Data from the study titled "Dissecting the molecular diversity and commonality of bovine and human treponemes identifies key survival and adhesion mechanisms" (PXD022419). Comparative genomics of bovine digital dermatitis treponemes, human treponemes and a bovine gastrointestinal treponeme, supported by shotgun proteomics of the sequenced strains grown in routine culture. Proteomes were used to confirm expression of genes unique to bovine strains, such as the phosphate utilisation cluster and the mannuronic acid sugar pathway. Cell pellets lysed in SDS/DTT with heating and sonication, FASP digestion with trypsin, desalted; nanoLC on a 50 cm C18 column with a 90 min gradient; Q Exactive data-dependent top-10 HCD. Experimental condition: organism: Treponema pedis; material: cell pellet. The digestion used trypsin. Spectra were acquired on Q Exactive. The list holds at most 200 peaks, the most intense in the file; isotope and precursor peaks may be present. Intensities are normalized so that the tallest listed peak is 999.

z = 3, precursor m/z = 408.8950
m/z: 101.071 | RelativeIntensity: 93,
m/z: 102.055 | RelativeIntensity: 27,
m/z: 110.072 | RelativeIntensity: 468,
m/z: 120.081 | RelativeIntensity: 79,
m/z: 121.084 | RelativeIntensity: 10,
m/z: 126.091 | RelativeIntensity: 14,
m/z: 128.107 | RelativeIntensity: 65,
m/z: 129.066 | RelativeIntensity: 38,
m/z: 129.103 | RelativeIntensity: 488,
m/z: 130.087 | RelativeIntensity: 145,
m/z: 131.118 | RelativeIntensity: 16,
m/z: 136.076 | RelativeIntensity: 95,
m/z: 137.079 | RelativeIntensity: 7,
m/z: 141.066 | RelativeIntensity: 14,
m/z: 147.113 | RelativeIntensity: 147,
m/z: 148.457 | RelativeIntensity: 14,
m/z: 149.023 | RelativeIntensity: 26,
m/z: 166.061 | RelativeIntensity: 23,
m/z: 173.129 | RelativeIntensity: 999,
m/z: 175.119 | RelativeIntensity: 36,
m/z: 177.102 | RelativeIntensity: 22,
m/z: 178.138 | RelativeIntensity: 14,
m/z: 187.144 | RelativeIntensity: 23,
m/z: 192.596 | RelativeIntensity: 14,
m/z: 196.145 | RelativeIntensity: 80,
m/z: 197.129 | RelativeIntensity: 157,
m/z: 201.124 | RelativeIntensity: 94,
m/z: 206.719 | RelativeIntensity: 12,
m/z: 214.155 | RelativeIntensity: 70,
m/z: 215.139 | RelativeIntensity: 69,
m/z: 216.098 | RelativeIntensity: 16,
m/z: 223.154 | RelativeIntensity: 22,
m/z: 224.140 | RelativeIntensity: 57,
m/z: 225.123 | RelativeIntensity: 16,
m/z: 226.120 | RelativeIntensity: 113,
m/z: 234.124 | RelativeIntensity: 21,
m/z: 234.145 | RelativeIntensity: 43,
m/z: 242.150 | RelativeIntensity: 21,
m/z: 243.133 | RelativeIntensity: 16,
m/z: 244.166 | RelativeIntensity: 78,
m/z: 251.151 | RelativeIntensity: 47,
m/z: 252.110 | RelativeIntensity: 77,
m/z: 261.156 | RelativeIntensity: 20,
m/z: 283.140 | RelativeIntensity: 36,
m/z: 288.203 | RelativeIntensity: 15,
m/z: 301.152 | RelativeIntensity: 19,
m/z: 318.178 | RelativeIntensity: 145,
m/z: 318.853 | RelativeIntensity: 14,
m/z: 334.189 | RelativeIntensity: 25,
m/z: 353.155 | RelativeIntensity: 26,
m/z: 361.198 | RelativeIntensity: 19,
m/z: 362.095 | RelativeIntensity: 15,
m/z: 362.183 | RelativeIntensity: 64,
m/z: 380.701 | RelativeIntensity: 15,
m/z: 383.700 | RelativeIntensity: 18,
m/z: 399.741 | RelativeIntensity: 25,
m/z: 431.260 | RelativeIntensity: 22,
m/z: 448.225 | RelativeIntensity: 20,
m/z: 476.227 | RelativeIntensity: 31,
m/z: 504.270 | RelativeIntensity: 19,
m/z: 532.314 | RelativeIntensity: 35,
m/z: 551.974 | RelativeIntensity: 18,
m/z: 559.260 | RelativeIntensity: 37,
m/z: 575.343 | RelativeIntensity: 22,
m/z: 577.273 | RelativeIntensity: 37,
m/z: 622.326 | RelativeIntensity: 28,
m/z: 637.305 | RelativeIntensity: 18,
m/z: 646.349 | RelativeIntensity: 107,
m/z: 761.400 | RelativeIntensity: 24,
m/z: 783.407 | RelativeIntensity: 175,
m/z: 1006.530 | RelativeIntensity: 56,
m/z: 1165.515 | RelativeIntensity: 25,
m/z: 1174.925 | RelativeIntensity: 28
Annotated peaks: 147.113 = y1, 261.156 = y2, 318.178 = y3, 431.260 = y4, 532.314 = y5, 646.349 = y6, 783.407 = y7, 201.124 = b2, 129.103 = y1-H2O, 130.087 = y1-NH3, 301.152 = y3-NH3, 383.700 = y7-NH3 2+, 1006.530 = y9-H2O, 504.270 = y9-NH3 2+, 173.129 = a2, 187.144 = int TL-CO, 197.129 = int TL-H2O, 214.155 = int LQ-CO, 215.139 = int TL, 216.098 = int NT, 223.154 = int LH-CO, 242.150 = int LQ, 251.151 = int LH, 252.110 = int HN, 353.155 = int HNT, 101.071 = imm. Q, 110.072 = imm. H
Putative peptide: SLQLHNTLGNK (prob. 0.99)
Calculated mass: 1223.6622 Da
Share of listed intensity explained: 71%
Bond coverage: 8 of 10
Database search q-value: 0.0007
Precursor neutral mass: 1223.663 Da